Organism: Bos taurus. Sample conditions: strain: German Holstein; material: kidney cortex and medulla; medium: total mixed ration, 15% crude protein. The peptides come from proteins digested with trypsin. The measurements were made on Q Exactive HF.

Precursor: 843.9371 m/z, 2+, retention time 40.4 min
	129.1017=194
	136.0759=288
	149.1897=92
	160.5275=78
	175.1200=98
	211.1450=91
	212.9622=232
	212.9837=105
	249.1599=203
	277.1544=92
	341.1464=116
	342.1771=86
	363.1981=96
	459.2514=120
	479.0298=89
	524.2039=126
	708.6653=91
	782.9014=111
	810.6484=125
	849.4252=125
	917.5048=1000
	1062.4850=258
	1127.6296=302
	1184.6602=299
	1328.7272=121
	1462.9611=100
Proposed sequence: ETQGSGPLPGTVTVTSR - 90%
Calculated mass: 1685.8584 Da
Mass error: +0.7 ppm
Backbone bonds with an ion: 6 of 16
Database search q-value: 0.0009
Taxon: Bos taurus
Observed mass: 1685.860 Da
Residues the ladder does not order: E1-Q3, G4-S5, P7-L8, P9-V14, T15-S16
Fragment assignments:
  175.12 y1
  363.20 y3
  917.50 y9
  459.25 y9 2+
  1127.63 y11
  1184.66 y12
  1328.73 y14
  341.15 b3-H2O
  849.43 b9-H2O
  211.15 PL internal